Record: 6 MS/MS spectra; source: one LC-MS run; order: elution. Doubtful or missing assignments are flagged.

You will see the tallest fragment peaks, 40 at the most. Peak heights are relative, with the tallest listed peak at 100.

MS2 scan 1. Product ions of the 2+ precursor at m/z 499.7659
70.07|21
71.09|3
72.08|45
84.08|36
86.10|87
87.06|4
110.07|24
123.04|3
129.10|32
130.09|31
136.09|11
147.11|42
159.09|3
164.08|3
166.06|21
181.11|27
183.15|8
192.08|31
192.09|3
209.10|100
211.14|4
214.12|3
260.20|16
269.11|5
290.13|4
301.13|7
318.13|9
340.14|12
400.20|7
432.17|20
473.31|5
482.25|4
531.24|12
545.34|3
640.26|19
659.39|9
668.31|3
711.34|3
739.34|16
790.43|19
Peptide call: AHMWNVIK, secure, 99%
Mods: none | Chemical formula: C46H71N13O10S | Monoisotopic mass: 997.5168 Da | Bond coverage: 6 of 7 | Order not fixed by the main ion series: A1-H2
Annotation: b2 209.10 | imm(L/I) 86.10 | imm(V) 72.08 | y1 147.11 | imm(K-NH3) 84.08 | y1-H2O 129.10 | y1-NH3 130.09 | a2 181.11 | imm(H) 110.07 | internal MWN 432.17 | y6 790.43 | b5 640.26 | y2 260.20 | b6 739.34 | b3 340.14 | internal MWNV 531.24 | y5 659.39 | internal MW 318.13 | internal WNV 400.20 | internal WN 301.13 | internal HM 269.11 | y4 473.31 | imm(N) 87.06 | internal MW-CO 290.13 | a6 711.34 | internal NV 214.12 | imm(W) 159.09

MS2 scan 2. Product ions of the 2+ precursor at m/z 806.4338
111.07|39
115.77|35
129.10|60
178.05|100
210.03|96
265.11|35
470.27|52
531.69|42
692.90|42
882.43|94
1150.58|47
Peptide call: NKQVLFPPNNLDGR, uncertain, 60%
Annotation: y8 882.43 | b4 470.27

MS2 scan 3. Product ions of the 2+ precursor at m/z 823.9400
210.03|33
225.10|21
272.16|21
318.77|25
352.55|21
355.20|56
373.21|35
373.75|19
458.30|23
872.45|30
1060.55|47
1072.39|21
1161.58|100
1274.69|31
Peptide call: LTSAITSTGGIAAAEAGR, uncertain, 60%
Annotation: y13 1161.58 | b4-H2O 355.20 | y12 1060.55 | b4 373.21 | y14 1274.69 | y10 872.45 | internal SAI 272.16

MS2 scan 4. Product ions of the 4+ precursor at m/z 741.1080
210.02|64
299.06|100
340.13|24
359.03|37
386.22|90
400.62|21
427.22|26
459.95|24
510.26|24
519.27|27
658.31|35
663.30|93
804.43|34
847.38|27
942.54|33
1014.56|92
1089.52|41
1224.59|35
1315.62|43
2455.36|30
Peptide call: DRM(+15.99)IMPSLETLQQSPEMMAQNKPGGR, outside chance, 30%; or DRMIM(+15.99)PSLETLQQSPEMMAQNKPGGR, outside chance, 30%
Too few site-determining ions to place the modification firmly.
Annotation for the leading candidate: b5 663.30 | y4 386.22 | y12 1315.62 | b9 1089.52 | y12++ 658.31 | b7 847.38 | internal PSLE 427.22

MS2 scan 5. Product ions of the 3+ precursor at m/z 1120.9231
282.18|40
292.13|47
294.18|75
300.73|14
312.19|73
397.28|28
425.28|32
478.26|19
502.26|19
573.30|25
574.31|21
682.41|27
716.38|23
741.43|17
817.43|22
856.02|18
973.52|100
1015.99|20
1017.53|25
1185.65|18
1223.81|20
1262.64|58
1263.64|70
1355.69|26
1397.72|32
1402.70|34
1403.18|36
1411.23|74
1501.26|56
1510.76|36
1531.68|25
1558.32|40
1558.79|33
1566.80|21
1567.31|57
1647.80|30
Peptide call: YGAPIAMLRPPDENLTSSATSLHTPSLPTLIP, probable, 90%
Mods: none | Chemical formula: C150H242N38O47S | Monoisotopic mass: 3359.7435 Da | Bond coverage: 8 of 31 | Order not fixed by the main ion series: Y1-A3, P4-I5, M7-L8, P10-T24, P25-L27, P28-L30, I31-P32
Annotation: b9 973.52 | internal LPT-H2O 294.18 | b27++ 1411.23 | internal LPT 312.19 | y24-H2O++ 1263.64 | b24++ 1262.64 | b30++ M+1 1567.31 | b29-H2O++ 1501.26 | b3 292.13 | internal API 282.18 | b30-NH3++ 1558.32 | b27-NH3++ 1402.70 | y4-H2O 425.28 | b6 573.30 | b8 817.43 | b30++ 1566.80 | b5 502.26 | b9-H2O++ 478.26

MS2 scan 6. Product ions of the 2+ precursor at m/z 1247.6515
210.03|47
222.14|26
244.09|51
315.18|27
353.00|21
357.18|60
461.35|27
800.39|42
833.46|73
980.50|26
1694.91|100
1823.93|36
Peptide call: ENIWKEPQQTFFLPFAPFVR, probable, 90%
Mods: none | Chemical formula: C122H172N28O29 | Monoisotopic mass: 2493.2845 Da | Bond coverage: 5 of 19 | Order not fixed by the main ion series: E1-N2, W4-K5, P7-L13, P14-R20
Annotation: y14 1694.91 | y7 833.46 | b3 357.18 | b2 244.09 | b6 800.39 | y15 1823.93 | internal WK 315.18 | b16-NH3++ 980.50

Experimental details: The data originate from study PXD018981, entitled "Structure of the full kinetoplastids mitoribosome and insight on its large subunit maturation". The study's record names Leishmania tarentolae and Trypanosoma cruzi cruzi. Cleaved with trypsin. Measurements were performed with Q Exactive as the instrument.